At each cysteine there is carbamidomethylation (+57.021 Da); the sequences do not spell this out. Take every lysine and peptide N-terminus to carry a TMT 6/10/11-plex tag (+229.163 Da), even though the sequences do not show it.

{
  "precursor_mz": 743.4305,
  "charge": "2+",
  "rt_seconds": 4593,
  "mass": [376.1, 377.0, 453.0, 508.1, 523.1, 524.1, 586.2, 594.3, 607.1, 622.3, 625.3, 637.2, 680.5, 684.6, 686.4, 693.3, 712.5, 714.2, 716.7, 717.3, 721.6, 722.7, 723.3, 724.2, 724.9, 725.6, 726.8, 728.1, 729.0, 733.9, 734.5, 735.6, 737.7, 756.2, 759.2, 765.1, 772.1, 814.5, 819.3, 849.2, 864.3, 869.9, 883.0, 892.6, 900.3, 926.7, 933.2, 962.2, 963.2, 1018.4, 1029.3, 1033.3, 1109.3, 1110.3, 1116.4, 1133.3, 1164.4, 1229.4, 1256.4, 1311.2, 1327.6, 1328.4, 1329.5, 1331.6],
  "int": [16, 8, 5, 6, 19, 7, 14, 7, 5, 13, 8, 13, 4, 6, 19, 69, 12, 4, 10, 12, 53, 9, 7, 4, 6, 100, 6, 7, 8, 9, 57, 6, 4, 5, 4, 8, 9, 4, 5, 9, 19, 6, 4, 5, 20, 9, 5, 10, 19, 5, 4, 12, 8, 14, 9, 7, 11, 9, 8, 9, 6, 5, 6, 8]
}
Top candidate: FMEQVVFK
Posterior probability: 0.99
Modifications: only the fixed ones | Elemental formula: C65[13C]8H114N12[15N]2O16S | Calculated monoisotopic mass: 1484.8467 Da | Error: -0.2 ppm | Share of listed intensity explained: 24%
Fragment assignments:
ion	m/z
parent-H2O(2+)	734.5
y2	523.1
b5	864.3
b6	963.2
y1	376.1
b7	1110.3
b3	637.2
y3	622.3
b4	765.1
y2 M+1	524.1
b2	508.1

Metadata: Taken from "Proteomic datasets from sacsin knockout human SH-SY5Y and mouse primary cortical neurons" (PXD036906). Sample source (organism): Mus musculus. Proteins were proteolysed with trypsin. Tandem mass spectra were obtained by CID. Fragment m/z values are accurate only to about 0.5.